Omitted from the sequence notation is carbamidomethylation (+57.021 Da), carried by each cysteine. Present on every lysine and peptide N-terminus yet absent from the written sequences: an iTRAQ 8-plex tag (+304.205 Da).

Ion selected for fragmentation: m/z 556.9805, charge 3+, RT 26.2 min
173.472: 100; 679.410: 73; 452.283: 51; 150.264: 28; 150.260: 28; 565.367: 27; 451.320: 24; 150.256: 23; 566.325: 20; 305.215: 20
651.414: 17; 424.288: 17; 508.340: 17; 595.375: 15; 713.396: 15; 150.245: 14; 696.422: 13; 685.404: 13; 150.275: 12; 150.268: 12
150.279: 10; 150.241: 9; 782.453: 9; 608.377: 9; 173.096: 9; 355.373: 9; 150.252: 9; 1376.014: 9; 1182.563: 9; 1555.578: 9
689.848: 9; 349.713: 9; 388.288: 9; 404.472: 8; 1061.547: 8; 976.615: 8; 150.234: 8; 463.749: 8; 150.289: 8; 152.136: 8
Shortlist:
* FLNMYTSGK 99%
Chemical formula: C62[13C]14H121N17[15N]2O20S
Calculated mass: 1667.9166 Da
Mass error: +1.8 ppm
Matched intensity: 38%
Backbone bonds with an ion: 7 of 8
Source protein: Nucleolar GTP-binding protein 2 (NOG2, P53742)
Position in protein: 38-46
Protein's organism: Saccharomyces cerevisiae
Interpreted peaks:
173.472: 100 "unassigned"; 679.410: 73 "b3"; 452.283: 51 "b1"; 150.264: 28 "unassigned"; 150.260: 28 "unassigned"; 565.367: 27 "b2"; 451.320: 24 "y1"; 150.256: 23 "unassigned"; 566.325: 20 "unassigned"; 305.215: 20 "cleaved tag"
651.414: 17 "a3"; 424.288: 17 "a1"; 508.340: 17 "y2"; 595.375: 15 "y3"; 713.396: 15 "unassigned"; 150.245: 14 "unassigned"; 696.422: 13 "y4"; 685.404: 13 "unassigned"; 150.275: 12 "unassigned"; 150.268: 12 "unassigned"
150.279: 10 "unassigned"; 150.241: 9 "unassigned"; 782.453: 9 "unassigned"; 608.377: 9 "unassigned"; 173.096: 9 "unassigned"; 355.373: 9 "unassigned"; 150.252: 9 "unassigned"; 1376.014: 9 "unassigned"; 1182.563: 9 "unassigned"; 1555.578: 9 "unassigned"
689.848: 9 "unassigned"; 349.713: 9 "unassigned"; 388.288: 9 "unassigned"; 404.472: 8 "unassigned"; 1061.547: 8 "unassigned"; 976.615: 8 "unassigned"; 150.234: 8 "unassigned"; 463.749: 8 "unassigned"; 150.289: 8 "unassigned"; 152.136: 8 "unassigned"

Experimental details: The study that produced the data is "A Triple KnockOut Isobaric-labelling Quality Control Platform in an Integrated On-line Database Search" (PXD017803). The specimen is from Saccharomyces cerevisiae. Digest: trypsin. Which fragmentation method? HCD.